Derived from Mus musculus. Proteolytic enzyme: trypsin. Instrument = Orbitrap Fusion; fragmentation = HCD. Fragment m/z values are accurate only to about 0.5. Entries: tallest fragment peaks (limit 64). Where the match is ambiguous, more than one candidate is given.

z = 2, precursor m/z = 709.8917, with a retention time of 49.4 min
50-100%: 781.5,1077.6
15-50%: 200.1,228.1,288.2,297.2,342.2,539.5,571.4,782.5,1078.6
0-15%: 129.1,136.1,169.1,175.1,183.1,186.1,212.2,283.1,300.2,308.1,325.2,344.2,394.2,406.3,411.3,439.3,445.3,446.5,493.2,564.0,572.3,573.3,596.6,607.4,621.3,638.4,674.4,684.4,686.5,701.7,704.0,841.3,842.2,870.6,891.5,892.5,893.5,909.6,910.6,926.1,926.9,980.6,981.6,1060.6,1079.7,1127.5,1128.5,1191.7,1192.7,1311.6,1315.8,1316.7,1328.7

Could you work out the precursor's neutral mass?
Mass (neutral) 1417.769 Da, computed as (m/z − 1.00728) × 2.

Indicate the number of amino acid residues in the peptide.
Its length is 13 residues.

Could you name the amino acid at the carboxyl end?
Residue: arginine (R).

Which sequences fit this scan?
  NLNPAQPLPADLR - 99%

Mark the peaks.
175.1 (y1), 288.2 (y2), 571.4 (y5), 684.4 (y6), 781.5 (y7), 909.6 (y8), 980.6 (y9), 1077.6 (y10), 539.5 (y10 2+), 1191.7 (y11), 228.1 (b2), 342.2 (b3), 439.3 (b4), 638.4 (b6), 891.5 (y8-H2O), 892.5 (y8-NH3), 446.5 (y8-H2O 2+), 1060.6 (y10-NH3), 325.2 (b3-NH3), 493.2 (b5-NH3), 621.3 (b6-NH3), 200.1 (a2), 411.3 (a4), 572.3 (y5 isotope), 782.5 (y7 isotope), 893.5 (y8-NH3 isotope), 910.6 (y8 isotope), 981.6 (y9 isotope), 1078.6 (y10 isotope), 1192.7 (y11 isotope)

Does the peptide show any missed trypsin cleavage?
No missed sites.